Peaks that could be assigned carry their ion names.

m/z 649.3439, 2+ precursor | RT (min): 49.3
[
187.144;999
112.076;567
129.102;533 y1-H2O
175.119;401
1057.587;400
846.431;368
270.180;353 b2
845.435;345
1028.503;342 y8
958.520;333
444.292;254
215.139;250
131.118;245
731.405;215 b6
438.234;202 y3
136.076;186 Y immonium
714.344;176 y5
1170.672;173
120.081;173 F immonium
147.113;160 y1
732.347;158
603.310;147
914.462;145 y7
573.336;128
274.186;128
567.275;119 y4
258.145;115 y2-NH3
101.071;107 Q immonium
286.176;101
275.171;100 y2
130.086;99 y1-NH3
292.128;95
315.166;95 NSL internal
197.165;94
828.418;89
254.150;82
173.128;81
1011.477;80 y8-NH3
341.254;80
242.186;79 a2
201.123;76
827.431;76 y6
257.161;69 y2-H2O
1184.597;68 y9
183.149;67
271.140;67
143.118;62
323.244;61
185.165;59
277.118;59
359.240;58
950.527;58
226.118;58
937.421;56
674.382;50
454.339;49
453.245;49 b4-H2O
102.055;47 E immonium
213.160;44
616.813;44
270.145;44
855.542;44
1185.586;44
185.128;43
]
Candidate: LK[Formyl]NSLFEYQK (prob. 90%)
Calculated monoisotopic mass: 1296.6714 Da
Explained intensity: 35%
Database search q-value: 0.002
Measured neutral mass: 1296.673 Da

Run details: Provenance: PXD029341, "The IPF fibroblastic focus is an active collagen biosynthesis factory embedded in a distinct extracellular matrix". The specimen is from Homo sapiens. Recorded for this sample: material: lung tissue, laser capture microdissected; clinical group: non-fibrotic control. Protein cleavage by trypsin. Acquisition: HCD on Q Exactive HF.